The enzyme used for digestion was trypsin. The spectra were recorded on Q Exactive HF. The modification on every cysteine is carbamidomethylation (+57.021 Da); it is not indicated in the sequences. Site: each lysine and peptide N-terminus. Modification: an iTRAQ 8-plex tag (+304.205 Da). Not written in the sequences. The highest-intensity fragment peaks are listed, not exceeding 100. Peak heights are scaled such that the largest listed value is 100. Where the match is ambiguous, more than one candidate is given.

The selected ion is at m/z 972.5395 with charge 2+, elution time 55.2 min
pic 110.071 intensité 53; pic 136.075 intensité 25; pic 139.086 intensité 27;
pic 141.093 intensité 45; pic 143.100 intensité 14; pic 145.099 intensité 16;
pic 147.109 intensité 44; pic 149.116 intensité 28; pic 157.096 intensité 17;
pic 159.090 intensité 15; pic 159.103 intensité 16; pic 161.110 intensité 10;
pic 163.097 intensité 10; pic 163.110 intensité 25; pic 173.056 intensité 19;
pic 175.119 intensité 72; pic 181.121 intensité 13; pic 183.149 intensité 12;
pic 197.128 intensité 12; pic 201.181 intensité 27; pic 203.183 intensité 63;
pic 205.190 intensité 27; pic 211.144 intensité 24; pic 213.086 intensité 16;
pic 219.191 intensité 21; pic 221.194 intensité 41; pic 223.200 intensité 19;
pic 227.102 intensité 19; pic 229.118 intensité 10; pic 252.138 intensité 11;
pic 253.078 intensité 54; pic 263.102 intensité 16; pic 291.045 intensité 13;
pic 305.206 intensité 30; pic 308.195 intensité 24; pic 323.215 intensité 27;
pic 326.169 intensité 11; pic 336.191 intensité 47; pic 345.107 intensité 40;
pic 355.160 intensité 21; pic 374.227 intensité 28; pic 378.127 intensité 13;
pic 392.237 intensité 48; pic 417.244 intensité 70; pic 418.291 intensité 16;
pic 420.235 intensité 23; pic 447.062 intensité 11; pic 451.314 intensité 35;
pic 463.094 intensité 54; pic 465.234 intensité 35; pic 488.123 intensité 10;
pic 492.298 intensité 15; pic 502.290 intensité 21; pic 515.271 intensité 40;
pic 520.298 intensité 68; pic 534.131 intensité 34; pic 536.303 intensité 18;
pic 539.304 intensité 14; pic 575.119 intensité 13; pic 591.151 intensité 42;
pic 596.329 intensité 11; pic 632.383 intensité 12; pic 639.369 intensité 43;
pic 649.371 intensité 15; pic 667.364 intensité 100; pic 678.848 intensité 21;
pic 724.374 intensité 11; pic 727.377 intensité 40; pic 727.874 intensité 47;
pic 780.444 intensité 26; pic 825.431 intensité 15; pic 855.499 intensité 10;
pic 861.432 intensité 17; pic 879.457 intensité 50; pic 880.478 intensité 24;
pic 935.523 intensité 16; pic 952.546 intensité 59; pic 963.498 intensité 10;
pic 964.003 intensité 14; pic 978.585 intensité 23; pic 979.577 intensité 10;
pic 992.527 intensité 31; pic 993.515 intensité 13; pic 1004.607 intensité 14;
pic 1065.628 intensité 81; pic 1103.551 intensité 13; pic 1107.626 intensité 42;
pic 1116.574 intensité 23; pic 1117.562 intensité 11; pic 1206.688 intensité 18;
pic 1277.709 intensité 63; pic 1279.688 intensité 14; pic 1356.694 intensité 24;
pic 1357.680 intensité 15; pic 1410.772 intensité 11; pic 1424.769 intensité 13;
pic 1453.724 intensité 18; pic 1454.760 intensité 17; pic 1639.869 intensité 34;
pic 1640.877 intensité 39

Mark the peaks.
y1 (175.119), y3 (417.244), y7 (855.499), y8 (952.546), y9 (1065.628), y11 (1277.709), y11++ (639.369), y12 (1424.769), b1 (392.237), b2 (520.298), b3 (667.364), b5 (879.457), b6 (992.527), y8-NH3 (935.523), b2-H2O (502.290), b3-H2O (649.371), b5-H2O (861.432), internal LPP (308.195), internal PDL (326.169), internal PPLLD (536.303)

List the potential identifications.
#1 SQFPDLPPLLDIER (0.99)

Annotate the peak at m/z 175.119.
The peak at m/z 175.119 is assigned to y1, which represents the last residue (R), charge 1+.

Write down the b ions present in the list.
b1, b2, b3, b5 and b6.